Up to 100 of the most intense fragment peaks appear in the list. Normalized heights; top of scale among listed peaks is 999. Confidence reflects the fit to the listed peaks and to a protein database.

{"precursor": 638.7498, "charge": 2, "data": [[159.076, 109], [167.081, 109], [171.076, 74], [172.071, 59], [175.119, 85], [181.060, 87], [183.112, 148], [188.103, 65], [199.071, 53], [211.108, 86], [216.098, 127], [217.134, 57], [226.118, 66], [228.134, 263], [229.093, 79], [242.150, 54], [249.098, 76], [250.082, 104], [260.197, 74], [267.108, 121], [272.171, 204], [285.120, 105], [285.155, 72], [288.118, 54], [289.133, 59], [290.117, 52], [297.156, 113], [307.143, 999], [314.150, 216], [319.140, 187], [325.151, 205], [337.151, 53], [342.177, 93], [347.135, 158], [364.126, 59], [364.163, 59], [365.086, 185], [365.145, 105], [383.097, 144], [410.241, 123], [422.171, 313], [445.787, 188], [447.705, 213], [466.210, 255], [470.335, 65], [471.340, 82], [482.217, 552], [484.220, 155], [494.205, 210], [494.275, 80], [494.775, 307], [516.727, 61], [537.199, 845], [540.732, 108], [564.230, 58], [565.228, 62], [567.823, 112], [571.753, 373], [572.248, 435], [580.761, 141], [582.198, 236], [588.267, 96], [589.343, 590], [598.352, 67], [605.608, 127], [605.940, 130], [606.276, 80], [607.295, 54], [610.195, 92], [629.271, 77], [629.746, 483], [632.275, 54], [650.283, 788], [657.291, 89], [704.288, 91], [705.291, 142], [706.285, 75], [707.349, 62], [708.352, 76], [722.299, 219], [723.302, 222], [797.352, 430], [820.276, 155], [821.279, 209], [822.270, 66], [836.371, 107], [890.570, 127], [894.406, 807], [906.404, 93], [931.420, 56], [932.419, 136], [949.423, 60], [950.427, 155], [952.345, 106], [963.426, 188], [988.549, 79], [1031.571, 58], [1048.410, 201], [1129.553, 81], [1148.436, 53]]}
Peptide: QSS[+79.9663]PFLDDC[+57.0215]K (firm, 99%)
PTMs: phosphorylation on S3 and carbamidomethylation on C9
Elemental formula: C50H78N13O22PS
Explained intensity: 42%
Cleavages seen: 8 of 9
Protein: RNA-binding protein 20 (Rbm20, Q3UQS8)
Residues: 1036-1045
Stretches of unproven order: C9-K10
Ions assigned:
ion	m/z
y2	307.143
y4	537.199
y7	894.406
y5	650.283
y8-H3PO4++	482.217
prec-H2O++	629.746
y6	797.352
y3	422.171
b6-H2O	722.299
y7++	447.705
y8-H3PO4	963.426
b3-H2O	365.086
b3	383.097
b2	216.098
b8-H2O	952.345
b3-H3PO4	285.120
internal PFLDD	588.267
b5-NH3	610.195
a2	188.103
y2-H2O	289.133
y5-H2O	632.275
y9	1148.436
b2-NH3	199.071
y2-NH3	290.117

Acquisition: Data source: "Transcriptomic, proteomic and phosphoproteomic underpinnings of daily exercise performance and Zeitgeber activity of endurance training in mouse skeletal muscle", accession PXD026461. This sample is of Mus musculus origin. The study asks how exercise at different times of day affects endurance capacity and signaling in mouse skeletal muscle, and whether timed voluntary wheel running resets the circadian clock. Muscle from mice exercised at different daytimes was profiled by transcriptomics, TMT proteomics and phosphoproteomics.